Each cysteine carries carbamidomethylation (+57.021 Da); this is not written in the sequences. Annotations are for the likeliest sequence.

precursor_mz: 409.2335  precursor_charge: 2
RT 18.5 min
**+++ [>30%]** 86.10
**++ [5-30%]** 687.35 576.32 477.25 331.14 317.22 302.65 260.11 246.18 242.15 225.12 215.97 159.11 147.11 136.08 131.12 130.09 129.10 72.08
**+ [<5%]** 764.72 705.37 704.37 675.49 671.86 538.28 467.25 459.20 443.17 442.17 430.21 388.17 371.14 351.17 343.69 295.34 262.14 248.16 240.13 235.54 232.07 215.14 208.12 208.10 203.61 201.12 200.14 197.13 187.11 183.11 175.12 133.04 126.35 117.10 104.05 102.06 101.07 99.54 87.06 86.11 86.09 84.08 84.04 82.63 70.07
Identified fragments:
m/z 147.11: y1 +K
m/z 246.18: y2 +V
m/z 317.22: y3 +A
m/z 477.25: y4 +C
m/z 576.32: y5 +V
m/z 704.37: y6 +Q
m/z 242.15: b2 +LQ
m/z 129.10: y1-18
m/z 130.09: y1-17
m/z 687.35: y6-17
m/z 225.12: b2-17
m/z 232.07: int. CA
m/z 260.11: int. VC
m/z 331.14: int. VCA
m/z 430.21: int. VCAV
m/z 72.08: immonium V
m/z 84.04: immonium Q-17
m/z 84.08: immonium K-17
m/z 86.10: immonium L/I
m/z 101.07: immonium Q
m/z 133.04: immonium C(cam)
Candidates:
1. LQVCAVK (99%)
PTMs: only the fixed ones; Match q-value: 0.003; Neutral mass: 816.452 Da; Peptide ends: one end was not made by the enzyme; Residues the ladder does not order: none

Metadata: Source species: Echinococcus multilocularis. Conditions of this sample: material: metacestode vesicle tissue; method: nanoLC C18, Q Exactive, data-dependent label-free. The sample was digested using trypsin. MS2 fragmentation method: HCD.